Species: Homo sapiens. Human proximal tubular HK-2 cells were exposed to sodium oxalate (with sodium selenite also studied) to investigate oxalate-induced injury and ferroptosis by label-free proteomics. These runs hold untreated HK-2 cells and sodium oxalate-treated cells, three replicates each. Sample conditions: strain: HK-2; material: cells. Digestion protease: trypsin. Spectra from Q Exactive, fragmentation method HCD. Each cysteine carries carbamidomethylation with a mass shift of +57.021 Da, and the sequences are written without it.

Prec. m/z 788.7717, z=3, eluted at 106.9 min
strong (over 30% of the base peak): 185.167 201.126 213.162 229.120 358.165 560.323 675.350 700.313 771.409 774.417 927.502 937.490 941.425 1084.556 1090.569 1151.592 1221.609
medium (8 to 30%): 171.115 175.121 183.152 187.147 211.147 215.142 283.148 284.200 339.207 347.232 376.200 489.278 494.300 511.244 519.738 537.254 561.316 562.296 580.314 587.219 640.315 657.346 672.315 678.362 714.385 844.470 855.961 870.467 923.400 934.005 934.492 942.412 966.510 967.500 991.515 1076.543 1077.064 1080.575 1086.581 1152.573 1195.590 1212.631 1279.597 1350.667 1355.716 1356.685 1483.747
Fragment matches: {"y1": 175.12, "y9": 1080.58, "y12": 1355.72, "y12++": 678.36, "y13": 1483.75, "y15++": 855.96, "y17++": 934.01, "y18++": 991.52, "y20++": 1076.54, "b2": 213.16, "b3": 284.20, "b21-H2O++": 1086.58, "a2": 185.17}
Rank 1: IVAVDGVNIQGFANHDVVEVLR
P(correct): 0.90
PTMs: none
Taxon: Homo sapiens
Neutral mass: 2363.293 Da
Looks chimeric with: YDGNHIPGSPLQFYVDAINSR (3+, m/z 788.40): y3 376.20, y5 560.32, y6 675.35, b6 700.31, y7 774.42, y9 1084.56